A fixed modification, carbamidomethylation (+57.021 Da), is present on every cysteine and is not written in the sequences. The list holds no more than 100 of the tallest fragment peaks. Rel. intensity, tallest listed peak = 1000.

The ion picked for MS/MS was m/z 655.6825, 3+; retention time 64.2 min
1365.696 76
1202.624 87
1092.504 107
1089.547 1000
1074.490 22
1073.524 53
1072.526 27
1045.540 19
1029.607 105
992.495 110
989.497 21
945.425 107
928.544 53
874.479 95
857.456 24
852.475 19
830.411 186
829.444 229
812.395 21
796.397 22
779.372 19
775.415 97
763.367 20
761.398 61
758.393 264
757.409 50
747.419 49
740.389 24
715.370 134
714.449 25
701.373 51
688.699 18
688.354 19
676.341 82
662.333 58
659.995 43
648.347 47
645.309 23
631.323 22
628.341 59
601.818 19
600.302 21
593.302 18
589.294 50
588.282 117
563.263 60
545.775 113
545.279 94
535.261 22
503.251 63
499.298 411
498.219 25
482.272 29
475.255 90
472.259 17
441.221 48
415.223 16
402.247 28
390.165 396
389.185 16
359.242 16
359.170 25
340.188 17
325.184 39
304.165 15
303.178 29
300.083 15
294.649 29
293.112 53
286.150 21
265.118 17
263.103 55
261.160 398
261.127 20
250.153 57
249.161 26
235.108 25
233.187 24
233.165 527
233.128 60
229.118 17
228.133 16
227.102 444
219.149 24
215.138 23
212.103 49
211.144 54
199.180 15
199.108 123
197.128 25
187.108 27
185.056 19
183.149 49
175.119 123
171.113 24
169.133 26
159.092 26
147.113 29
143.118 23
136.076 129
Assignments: [(175.119, "y1+"), (304.165, "y2+"), (441.221, "y3+"), (294.649, "y4++"), (701.373, "y5+"), (758.393, "y6+"), (415.223, "y7++"), (992.495, "y8+"), (1089.547, "y9+"), (545.279, "y9++"), (1202.624, "y10+"), (601.818, "y10++"), (1365.696, "y11+"), (796.397, "y13++"), (261.160, "b2+"), (286.150, "y2-H2O+"), (740.389, "y6-H2O+"), (1072.526, "y9-NH3+"), (593.302, "y10-NH3++"), (233.165, "a2+"), (143.118, "internal GI-CO"), (171.113, "internal GI"), (183.149, "internal LP-CO"), (199.108, "internal PE-CO"), (211.144, "internal LP"), (227.102, "internal PE"), (235.108, "internal YA"), (265.118, "internal EY-CO"), (293.112, "internal EY"), (340.188, "internal LPE"), (389.185, "internal PYAG"), (390.165, "internal PEY"), (503.251, "internal LPEY"), (600.302, "internal PEYLP"), (763.367, "internal PEYLPY"), (136.076, "Y immonium")]
Putative peptide: FLLPEYLPYAGIFHER
Probability: 99%
Precursor error: +3.1 ppm
Matched intensity: 56%
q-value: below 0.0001
Measured neutral mass: 1964.026 Da

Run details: organism=Homo sapiens. Recorded for this sample: strain: HEK293T; material: cells; treatment: paclitaxel (mitotic arrest); time: mitosis; medium: DMEM with 10% fetal bovine serum; extract: anti-FLAG immunoprecipitation, in-gel digest. Digestion enzyme: trypsin. Fragment spectra were generated by HCD and measured on Q Exactive HF.